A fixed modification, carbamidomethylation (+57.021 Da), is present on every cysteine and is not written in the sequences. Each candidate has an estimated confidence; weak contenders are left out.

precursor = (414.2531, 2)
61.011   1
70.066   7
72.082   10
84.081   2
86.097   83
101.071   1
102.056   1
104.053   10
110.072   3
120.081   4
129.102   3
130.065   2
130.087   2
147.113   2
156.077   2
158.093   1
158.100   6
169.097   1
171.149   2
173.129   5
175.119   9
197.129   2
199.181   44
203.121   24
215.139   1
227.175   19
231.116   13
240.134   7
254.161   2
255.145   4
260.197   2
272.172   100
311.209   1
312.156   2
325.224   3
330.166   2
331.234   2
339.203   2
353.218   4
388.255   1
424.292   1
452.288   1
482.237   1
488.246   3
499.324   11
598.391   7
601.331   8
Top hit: LLLTDPR
How sure: 90%
Modifications: none
Elemental formula: C37H66N10O11
Theoretical neutral mass: 826.4913 Da
Mass error: +0.5 ppm
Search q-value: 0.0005
Source protein: Flavin-containing monooxygenase (LOC127350435, A0A8C4GG00)
Location: 455-461
Neutral mass: 826.492 Da
Assigned peaks: Imm-P = 70.066, Imm-L/I = 86.097, y1-NH3 = 158.093, y1 = 175.119, internal-LT-H2O = 197.129, a2 = 199.181, internal-LT = 215.139, b2 = 227.175, y2-H2O = 254.161, y2-NH3 = 255.145, y2 = 272.172, internal-LTD-H2O = 312.156, internal-LTD = 330.166, y4 = 488.246, y5 = 601.331

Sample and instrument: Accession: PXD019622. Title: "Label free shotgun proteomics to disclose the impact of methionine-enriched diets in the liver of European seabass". Biological source: Dicentrarchus labrax. Sample details: material: liver; time: 85 days of feeding. Proteins were subjected to digestion with trypsin. Measurements were performed with Q Exactive as the instrument.